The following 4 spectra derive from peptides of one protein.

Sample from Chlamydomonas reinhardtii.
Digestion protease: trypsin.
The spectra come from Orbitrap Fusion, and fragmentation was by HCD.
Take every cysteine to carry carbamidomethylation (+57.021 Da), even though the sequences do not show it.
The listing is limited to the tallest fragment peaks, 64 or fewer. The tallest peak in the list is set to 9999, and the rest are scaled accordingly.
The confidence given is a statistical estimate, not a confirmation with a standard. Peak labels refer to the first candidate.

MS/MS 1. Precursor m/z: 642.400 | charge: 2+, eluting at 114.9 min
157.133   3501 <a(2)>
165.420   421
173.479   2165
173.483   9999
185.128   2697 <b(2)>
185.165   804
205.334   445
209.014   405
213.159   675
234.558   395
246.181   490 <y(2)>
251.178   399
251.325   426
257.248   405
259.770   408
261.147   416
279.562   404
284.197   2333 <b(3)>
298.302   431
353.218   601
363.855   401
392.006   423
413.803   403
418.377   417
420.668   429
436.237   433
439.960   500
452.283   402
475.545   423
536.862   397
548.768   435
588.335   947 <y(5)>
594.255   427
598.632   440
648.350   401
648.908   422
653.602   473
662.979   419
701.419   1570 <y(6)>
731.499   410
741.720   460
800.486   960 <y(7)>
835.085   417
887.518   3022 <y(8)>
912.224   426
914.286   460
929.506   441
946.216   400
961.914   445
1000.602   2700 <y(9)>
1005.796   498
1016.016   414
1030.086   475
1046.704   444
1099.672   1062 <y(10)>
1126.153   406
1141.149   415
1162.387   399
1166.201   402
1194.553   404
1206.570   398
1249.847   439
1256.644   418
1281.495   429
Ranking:
* AIVISVIDNLVK 99%

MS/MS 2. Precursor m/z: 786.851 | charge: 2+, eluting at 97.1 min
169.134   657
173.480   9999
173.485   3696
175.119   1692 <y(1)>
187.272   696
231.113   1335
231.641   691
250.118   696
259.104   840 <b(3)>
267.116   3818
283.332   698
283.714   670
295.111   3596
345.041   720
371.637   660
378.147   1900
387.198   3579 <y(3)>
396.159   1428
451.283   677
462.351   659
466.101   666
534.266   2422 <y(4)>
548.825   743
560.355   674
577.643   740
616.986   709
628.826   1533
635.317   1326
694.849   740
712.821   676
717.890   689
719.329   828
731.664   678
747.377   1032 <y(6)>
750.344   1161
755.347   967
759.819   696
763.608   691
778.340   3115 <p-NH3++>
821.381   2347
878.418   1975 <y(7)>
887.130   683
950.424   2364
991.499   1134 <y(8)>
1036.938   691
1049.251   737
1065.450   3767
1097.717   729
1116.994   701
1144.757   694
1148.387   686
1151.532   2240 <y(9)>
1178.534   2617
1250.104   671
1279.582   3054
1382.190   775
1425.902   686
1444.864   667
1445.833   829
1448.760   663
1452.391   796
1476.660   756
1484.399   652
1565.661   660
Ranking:
* GSNYCLMNVFPDR 99%
Looks chimeric with: M[Oxidation]FTLDEADEMLSR, charge 2, m/z 787.35; its peaks: 295.111 is b(2), 396.159 is b(3), 635.317 is y(5), 750.344 is y(6), 821.381 is y(7), 950.424 is y(8), 1065.450 is y(9), 1178.534 is y(10), 1279.582 is y(11)

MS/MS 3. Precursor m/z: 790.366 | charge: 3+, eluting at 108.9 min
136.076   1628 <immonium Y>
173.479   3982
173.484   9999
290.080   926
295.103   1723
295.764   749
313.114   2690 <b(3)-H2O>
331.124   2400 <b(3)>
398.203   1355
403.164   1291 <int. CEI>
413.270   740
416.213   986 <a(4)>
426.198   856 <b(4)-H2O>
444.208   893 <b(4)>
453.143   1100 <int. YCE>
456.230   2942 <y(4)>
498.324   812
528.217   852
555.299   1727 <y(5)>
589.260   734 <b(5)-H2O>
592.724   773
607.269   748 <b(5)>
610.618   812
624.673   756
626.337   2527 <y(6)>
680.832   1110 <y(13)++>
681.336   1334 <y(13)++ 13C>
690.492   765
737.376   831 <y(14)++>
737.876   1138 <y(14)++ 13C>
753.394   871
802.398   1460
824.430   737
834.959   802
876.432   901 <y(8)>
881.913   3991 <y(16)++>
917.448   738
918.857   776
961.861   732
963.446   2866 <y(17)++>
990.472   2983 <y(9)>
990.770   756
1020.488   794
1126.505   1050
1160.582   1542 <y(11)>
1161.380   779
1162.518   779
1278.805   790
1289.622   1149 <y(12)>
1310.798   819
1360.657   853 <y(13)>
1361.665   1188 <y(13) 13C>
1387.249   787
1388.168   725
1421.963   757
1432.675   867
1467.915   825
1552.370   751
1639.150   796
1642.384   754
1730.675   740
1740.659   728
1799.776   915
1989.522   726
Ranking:
* ESNLYCEIAEGINSYAVGSHR 99%

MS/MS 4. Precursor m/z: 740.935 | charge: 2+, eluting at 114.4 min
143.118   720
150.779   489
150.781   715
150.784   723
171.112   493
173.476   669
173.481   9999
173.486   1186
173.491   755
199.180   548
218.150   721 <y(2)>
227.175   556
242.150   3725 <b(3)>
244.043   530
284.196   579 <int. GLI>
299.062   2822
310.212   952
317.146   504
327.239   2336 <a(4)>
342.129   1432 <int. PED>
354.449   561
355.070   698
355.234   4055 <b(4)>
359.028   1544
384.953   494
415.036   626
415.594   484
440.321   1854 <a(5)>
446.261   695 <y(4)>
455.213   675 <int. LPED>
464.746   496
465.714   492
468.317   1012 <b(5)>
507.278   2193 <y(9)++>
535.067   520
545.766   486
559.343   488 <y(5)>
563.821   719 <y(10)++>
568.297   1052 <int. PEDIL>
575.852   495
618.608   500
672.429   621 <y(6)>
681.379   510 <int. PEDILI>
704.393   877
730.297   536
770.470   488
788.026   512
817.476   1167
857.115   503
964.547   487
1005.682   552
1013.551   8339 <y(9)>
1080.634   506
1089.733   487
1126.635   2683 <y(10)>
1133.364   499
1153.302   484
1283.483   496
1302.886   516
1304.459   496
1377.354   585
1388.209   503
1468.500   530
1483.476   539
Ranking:
* AGLILPEDILIDAK 99%

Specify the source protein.
Probable N-acetyl-gamma-glutamyl-phosphate reductase, chloroplastic (CHLRE_03g146187v5, A8J2X6).

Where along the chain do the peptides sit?
AGLILPEDILIDAK (202-215), ESNLYCEIAEGINSYAVGSHR (227-247), GSNYCLMNVFPDR (326-338), AIVISVIDNLVK (343-354).

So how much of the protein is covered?
Sequence coverage is 16% (60 of 383 residues).